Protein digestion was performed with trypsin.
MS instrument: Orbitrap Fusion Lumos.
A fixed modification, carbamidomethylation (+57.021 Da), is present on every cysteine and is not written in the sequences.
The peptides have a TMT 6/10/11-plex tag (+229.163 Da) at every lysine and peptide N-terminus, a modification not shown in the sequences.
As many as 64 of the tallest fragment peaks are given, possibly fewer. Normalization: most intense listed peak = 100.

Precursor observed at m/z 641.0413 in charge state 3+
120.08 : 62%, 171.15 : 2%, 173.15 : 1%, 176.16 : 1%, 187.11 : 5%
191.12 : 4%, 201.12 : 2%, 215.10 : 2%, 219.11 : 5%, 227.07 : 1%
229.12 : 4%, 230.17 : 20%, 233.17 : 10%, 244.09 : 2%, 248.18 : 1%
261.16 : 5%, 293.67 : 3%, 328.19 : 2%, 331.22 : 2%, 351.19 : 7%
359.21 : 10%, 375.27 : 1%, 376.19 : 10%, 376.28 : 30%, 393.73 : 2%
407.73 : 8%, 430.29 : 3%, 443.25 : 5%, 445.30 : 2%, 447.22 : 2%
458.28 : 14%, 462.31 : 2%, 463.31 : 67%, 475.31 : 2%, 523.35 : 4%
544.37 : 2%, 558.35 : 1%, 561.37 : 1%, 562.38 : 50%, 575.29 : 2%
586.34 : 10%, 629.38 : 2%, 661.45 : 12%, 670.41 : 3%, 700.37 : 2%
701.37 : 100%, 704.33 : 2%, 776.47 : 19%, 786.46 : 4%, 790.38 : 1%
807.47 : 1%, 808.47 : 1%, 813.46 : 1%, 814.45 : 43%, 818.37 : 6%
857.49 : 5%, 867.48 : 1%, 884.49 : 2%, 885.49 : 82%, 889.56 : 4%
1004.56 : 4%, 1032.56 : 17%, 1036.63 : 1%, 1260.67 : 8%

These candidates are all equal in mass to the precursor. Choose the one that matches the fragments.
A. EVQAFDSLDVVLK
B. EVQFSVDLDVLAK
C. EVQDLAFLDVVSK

Option: C; peptide: EVQDLAFLDVVSK.

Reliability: 0.99
Interpreted peaks: 376.28: y1, 463.31: y2, 562.38: y3, 661.45: y4, 776.47: y5, 889.56: y6, 1036.63: y7, 359.21: b1, 458.28: b2, 586.34: b3, 701.37: b4, 814.45: b5, 885.49: b6, 1032.56: b7, 1260.67: b9, 445.30: y2-H2O, 544.37: y3-H2O, 867.48: b6-H2O, 331.22: a1, 430.29: a2, 558.35: a3, 786.46: a5, 857.49: a6, 1004.56: a7, 187.11: internal VS, 191.12: internal AF-CO, 201.12: internal DL-CO, 215.10: internal DV, 219.11: internal AF, 229.12: internal DL, 233.17: internal FL-CO, 244.09: internal QD, 261.16: internal FL, 328.19: internal LDV, 376.19: internal FLD, 447.22: internal DLAF, 120.08: immonium F, 230.17: tag ion